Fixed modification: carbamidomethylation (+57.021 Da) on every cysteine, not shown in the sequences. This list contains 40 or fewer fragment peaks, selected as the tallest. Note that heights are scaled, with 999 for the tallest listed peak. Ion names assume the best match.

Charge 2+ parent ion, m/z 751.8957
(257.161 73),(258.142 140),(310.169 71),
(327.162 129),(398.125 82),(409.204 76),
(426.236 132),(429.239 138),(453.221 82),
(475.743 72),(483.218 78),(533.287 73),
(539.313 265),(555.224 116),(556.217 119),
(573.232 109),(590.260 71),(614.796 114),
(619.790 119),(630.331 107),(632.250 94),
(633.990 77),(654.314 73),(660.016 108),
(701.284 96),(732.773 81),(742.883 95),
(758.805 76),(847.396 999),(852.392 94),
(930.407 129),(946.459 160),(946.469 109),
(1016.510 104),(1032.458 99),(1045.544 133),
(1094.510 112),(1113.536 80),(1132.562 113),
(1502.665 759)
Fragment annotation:
  847.396 y7
  946.469 y8 +V
  1045.544 y9 +V
  1132.562 y10 +S
  258.142 b3 +SAV
  257.161 y2-H2O
  539.313 b6-H2O
  742.883 precursor-H2O(2+)
  573.232 int PECSV
Assignment: SAVLSVVPECSVQK (90%)
Calculated mass: 1501.7810 Da; Error: -2.8 ppm; Measured neutral mass: 1501.777 Da; Order not shown by the fragments: S1-V3, P8-K14

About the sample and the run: Organism: Mus musculus. Sperm lysed in 8 M urea with protease inhibitors, sonicated, BCA-quantified, trypsin-digested, TMT-labelled; UPLC coupled to timsTOF Pro; MaxQuant search against UniProt mouse. Sample conditions: material: sperm from caudal epididymis; time: 8 weeks old; multiplexed genotypes: Tmem232 knockout and wild type. The proteins had been digested by trypsin. Which instrument? timsTOF Pro. These are deconvoluted peaks, so an ion of higher charge, the precursor included, can appear at its 1+ m/z.